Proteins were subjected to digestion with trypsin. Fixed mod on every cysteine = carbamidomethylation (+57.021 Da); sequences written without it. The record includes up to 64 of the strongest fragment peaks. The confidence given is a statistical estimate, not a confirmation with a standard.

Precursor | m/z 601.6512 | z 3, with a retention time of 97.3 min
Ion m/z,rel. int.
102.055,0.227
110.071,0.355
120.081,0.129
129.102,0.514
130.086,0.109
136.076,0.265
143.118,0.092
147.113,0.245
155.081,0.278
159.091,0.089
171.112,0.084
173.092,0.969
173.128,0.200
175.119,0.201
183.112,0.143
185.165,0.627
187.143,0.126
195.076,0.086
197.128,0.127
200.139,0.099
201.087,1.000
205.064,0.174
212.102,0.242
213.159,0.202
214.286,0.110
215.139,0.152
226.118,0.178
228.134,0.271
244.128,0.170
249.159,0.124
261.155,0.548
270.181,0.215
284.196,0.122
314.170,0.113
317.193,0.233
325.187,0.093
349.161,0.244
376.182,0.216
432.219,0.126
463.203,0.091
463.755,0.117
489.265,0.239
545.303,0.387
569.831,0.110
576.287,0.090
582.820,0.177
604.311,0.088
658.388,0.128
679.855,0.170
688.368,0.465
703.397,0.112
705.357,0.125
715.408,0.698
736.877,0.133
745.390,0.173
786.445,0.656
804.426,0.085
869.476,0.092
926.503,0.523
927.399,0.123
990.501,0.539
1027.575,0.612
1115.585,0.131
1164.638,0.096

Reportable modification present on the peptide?
Negative.

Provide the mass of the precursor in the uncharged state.
Taking the proton mass 1.00728 off the m/z and then multiplying by 3 gives 1801.932 Da.

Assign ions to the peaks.
201.087 [b2+], 173.092 [a2+], 1027.575 [y9+], 261.155 [y2+], 129.102 [y1-H2O+], 688.368 [y12++], 110.071 [imm(H)], 147.113 [y1+], 349.161 [internal-PNH], 489.265 [y4+], 102.055 [imm(E)], 376.182 [y3+], 582.820 [y10++], 745.390 [y13++], 244.128 [y2-NH3+], 679.855 [y12-NH3++], 736.877 [y13-NH3++], 314.170 [b3+], 703.397 [y6+], 130.086 [y1-NH3+], 1164.638 [y10+], 325.187 [internal-INP], 463.203 [internal-NPNH]

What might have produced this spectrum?
#1 AEINPNHPNLTILDNK 99%
Further peaks fit a co-eluting peptide: VLGM[+15.9949]AGILDAAR/2 at m/z 601.83, with 175.119 [y1+], 213.159 [b2+], 270.181 [b3+], 317.193 [y3+], 432.219 [y4+], 545.303 [y5+], 658.388 [y6+], 715.408 [y7+], 786.445 [y8+], 990.501 [y10+]